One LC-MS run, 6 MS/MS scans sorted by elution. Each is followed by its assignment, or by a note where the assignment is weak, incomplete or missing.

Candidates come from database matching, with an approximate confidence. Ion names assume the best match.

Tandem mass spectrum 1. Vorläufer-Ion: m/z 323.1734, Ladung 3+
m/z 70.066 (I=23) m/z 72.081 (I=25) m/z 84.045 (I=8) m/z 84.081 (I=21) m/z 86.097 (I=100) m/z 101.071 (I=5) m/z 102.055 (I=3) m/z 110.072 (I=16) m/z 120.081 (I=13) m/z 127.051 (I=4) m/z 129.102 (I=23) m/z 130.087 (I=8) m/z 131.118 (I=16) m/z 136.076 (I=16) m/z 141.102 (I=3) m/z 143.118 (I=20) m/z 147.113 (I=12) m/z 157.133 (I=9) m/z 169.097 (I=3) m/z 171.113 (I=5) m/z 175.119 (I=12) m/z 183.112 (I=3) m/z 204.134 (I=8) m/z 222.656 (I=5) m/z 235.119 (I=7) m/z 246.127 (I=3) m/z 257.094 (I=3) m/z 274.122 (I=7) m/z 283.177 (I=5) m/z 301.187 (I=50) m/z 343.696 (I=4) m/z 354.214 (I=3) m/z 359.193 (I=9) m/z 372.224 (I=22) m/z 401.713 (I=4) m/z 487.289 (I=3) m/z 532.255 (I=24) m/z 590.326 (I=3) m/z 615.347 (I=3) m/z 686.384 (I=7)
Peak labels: none
Rank 1: unknown

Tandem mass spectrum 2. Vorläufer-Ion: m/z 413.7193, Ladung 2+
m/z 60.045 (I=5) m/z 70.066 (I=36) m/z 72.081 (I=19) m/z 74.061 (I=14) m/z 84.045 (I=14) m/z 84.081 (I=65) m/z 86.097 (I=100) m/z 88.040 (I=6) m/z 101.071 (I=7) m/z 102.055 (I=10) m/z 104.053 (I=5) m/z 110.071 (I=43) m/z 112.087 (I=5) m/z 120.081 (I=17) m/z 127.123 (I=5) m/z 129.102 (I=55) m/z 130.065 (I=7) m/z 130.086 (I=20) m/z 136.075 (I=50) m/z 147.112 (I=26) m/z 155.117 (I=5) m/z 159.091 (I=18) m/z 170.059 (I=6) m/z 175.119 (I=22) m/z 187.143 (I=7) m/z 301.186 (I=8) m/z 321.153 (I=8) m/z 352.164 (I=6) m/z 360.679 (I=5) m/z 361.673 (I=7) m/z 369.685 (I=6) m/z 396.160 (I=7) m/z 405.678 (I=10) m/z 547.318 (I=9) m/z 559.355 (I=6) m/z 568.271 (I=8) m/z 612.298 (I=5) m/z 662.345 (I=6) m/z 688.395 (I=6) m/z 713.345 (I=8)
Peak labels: none
Rank 1: unknown

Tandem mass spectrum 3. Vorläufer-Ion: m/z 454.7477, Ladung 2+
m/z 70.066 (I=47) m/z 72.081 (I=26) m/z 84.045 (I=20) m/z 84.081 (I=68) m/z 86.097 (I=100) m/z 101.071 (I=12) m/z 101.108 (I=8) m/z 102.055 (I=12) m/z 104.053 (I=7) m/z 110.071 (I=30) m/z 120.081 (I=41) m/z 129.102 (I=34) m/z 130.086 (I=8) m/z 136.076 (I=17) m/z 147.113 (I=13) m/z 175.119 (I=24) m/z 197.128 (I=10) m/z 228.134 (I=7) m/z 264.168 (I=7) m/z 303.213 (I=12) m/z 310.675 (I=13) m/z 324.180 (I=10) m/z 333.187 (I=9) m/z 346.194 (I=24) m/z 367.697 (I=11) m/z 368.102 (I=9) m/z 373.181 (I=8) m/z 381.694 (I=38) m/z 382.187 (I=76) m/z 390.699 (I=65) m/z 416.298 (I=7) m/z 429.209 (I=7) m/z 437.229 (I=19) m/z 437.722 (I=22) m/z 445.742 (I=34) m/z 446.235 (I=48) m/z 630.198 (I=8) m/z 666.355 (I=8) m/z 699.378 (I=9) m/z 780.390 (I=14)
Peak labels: none
Rank 1: unidentified

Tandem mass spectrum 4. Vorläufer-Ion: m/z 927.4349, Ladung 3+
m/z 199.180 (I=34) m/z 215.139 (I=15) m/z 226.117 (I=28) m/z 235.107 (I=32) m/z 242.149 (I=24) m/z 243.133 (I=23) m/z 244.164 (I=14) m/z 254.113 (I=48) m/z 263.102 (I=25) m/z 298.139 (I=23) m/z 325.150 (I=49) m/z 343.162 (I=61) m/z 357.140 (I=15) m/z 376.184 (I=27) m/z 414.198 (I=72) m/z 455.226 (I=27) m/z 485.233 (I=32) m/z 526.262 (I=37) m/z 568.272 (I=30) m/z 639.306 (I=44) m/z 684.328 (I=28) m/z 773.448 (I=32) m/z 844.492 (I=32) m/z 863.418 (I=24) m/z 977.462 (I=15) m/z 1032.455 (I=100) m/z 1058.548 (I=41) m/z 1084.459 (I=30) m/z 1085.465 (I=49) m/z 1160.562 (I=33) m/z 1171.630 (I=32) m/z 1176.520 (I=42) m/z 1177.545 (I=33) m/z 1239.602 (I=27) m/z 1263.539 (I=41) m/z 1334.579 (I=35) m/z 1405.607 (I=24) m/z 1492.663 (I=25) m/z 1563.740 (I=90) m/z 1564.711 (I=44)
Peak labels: none
Rank 1: none found

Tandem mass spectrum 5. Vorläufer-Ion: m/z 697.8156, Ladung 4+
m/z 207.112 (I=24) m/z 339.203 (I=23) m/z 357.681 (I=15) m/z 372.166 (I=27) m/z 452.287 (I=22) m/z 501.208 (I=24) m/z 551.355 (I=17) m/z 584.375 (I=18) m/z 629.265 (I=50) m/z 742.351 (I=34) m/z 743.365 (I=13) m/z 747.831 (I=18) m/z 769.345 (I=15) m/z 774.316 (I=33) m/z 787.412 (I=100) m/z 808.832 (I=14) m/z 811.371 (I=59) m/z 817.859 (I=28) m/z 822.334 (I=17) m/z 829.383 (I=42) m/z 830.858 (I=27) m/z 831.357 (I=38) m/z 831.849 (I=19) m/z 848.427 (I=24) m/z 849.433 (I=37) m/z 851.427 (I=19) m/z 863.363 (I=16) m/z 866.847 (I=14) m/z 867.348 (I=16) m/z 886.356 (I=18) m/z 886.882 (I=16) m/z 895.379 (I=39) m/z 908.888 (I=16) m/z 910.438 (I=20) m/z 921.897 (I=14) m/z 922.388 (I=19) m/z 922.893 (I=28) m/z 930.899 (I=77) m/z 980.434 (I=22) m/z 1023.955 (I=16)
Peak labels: none
Rank 1: no confident match

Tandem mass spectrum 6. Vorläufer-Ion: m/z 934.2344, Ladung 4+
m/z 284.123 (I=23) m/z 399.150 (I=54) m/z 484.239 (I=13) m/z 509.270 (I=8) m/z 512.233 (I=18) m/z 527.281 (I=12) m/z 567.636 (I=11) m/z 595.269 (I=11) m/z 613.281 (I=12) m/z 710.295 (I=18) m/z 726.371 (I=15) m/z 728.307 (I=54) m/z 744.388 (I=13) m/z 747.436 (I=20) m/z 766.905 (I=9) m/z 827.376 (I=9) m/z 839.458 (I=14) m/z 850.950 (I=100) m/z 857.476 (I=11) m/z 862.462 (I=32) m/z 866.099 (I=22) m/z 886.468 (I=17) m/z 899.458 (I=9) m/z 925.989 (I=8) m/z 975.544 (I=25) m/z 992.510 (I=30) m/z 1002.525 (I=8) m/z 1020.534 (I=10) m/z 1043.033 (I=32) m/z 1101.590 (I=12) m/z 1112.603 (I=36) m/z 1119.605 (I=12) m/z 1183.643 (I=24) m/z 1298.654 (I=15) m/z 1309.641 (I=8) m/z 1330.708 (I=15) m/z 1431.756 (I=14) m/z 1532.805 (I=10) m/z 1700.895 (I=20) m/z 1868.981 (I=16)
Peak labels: none
Rank 1: not identified

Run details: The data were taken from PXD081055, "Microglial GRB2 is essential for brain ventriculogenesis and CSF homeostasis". The sample derives from Mus musculus. Experimental condition: material: whole brain; genotype: microglia-specific Grb2 knockout (Cx3cr1-Cre Grb2 fl/fl); health: hydrocephalus. Proteins were subjected to digestion with trypsin. Instrument: Q Exactive Plus; fragmentation: HCD.